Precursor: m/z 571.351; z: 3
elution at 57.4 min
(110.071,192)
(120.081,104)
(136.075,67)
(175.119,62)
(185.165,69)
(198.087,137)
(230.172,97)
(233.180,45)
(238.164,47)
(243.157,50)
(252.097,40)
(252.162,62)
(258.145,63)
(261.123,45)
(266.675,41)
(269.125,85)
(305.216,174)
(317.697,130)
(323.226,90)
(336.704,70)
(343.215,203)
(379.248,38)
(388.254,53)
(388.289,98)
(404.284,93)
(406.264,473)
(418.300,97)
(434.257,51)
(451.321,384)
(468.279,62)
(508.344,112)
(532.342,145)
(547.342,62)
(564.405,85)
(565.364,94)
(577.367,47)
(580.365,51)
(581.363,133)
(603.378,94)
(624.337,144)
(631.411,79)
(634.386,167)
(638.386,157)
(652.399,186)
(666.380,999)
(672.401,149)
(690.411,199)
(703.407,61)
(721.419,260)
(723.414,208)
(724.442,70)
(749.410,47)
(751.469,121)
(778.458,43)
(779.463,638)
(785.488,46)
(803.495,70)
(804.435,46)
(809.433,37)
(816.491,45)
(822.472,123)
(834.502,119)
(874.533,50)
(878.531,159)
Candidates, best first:
- [TMTpro]-TPYIVLSGS[Dehydrated]GK[TMTpro] 65%
- [TMTpro]-TPYIVLS[Dehydrated]GSGK[TMTpro] 25%
Fragment annotation (best match): 666.380 (b(3)); 779.463 (b(4)); 406.264 (b(1)); 451.321 (y(1)); 721.419 (y(5)); 305.216 (tag ion); 634.386 (y(4)); 878.531 (b(5)); 638.386 (a(3)); 317.697 (y(4)^2+); 751.469 (a(4)); 834.502 (y(6)); 508.344 (y(2)); 136.075 (Y immonium); 258.145 (int. LSG); 703.407 (y(5)-H2O); 577.367 (y(3)); 261.123 (int. PY); 816.491 (y(6)-H2O)

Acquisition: Source species: Homo sapiens. Recorded for this sample: material: cells. Enzymatic digestion was performed using trypsin. Fragmentation used: HCD.